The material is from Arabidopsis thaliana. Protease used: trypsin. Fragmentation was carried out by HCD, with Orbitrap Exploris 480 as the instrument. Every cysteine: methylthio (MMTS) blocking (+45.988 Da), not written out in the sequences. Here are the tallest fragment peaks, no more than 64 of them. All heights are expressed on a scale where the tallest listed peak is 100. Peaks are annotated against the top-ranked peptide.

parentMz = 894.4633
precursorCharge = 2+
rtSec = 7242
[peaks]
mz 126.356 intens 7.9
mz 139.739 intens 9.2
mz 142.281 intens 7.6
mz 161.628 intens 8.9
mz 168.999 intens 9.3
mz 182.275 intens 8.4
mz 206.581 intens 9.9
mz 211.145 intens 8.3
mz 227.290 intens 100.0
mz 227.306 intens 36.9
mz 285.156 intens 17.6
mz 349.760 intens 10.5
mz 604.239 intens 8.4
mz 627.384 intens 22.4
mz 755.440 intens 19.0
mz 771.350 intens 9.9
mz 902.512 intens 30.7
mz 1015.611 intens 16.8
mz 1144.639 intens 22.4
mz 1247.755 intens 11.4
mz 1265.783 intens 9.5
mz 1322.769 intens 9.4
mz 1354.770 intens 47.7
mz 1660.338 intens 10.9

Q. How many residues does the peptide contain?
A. Its length is 15 residues.

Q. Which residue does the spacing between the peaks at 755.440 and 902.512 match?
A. The residue mass of phenylalanine (F) is 147.068, which matches the gap of 147.072.

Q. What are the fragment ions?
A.
285.156 b(3)
627.384 y(5)
755.440 y(6)
902.512 y(7)
1144.639 y(9)
1354.770 y(11)

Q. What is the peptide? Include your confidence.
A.
1. LNGCPIELFQPEILR, probability 0.99

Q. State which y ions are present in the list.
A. y5, y6, y7, y9 and y11.